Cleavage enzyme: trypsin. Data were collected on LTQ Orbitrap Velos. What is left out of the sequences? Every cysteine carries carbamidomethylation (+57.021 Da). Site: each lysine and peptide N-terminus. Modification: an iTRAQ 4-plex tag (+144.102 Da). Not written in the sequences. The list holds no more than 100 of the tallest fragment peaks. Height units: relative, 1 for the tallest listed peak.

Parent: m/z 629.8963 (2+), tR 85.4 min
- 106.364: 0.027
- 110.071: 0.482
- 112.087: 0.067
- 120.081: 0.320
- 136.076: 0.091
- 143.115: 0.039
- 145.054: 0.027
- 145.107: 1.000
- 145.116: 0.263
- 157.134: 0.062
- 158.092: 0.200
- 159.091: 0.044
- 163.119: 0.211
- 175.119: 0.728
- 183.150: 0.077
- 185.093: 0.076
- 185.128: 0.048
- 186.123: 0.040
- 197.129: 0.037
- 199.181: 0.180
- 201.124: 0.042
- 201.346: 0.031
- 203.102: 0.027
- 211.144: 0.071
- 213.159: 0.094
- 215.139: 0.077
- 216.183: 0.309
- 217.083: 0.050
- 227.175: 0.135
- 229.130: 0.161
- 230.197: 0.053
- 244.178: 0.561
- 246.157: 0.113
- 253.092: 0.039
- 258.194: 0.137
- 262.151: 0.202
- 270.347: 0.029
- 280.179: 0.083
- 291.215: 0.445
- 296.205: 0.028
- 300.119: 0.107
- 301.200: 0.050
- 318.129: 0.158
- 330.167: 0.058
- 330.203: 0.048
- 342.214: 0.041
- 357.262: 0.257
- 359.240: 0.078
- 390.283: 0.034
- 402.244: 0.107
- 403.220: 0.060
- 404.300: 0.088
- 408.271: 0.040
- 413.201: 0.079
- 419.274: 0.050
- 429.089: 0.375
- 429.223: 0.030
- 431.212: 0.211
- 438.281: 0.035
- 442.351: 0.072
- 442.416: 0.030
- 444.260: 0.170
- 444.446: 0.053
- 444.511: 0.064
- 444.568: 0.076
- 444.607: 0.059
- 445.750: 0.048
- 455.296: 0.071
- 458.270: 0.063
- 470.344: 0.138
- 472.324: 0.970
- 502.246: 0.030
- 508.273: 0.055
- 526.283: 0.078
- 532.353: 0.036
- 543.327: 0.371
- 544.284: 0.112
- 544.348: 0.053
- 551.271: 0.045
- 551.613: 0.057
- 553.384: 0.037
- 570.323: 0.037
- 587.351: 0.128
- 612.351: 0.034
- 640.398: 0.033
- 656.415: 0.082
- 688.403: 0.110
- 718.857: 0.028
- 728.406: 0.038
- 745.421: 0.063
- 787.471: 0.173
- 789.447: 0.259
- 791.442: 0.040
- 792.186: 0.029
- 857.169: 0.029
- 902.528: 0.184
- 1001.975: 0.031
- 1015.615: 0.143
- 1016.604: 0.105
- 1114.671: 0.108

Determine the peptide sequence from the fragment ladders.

Precursor m/z = 629.8963, charge = 2+, neutral mass = 1257.778 Da.

y fragments, read from the C-terminus, starting with one water and one proton (19.018):
y1 175.119: +156.101 = R
y2 246.157: +71.038 = A
y3 359.240: +113.083 = L/I
y4 472.324: +113.084 = L/I
y5 587.351: +115.027 = D
y6 688.403: +101.052 = T
y7 789.447: +101.044 = T
y8 902.528: +113.081 = L/I
y9 1015.615: +113.087 = L/I
Step from the last y ion to MH+: 243.17 = V with the terminal +144.10

b ions in order from the N-terminus, measured from a proton (1.007):
b1 244.178: +243.171 = V with the terminal +144.10
b2 357.262: +113.084 = L/I
b3 470.344: +113.082 = L/I
b? 787.471: +317.127 = a gap, perhaps M + W

The matched peptide is VLITTDLLAR, calculated mass 1257.778 Da. The ladders do not distinguish L from I.

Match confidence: confident, 99%
Annotation: 112.087 -> imm R-17 | 158.092 -> y1-17 | 175.119 -> y1 | 216.183 -> a1 | 229.130 -> y2-17 | 244.178 -> b1 | 246.157 -> y2 | 300.119 -> TTD-18 internal | 318.129 -> TTD internal | 330.167 -> TDL internal | 342.214 -> y3-17 | 357.262 -> b2 | 359.240 -> y3 | 431.212 -> ITTD internal | 442.351 -> a3 | 455.296 -> y4-17 | 470.344 -> b3 | 472.324 -> y4 | 553.384 -> b4-18 | 570.323 -> y5-17 | 587.351 -> y5 | 688.403 -> y6 | 787.471 -> b6 | 789.447 -> y7 | 902.528 -> y8 | 1015.615 -> y9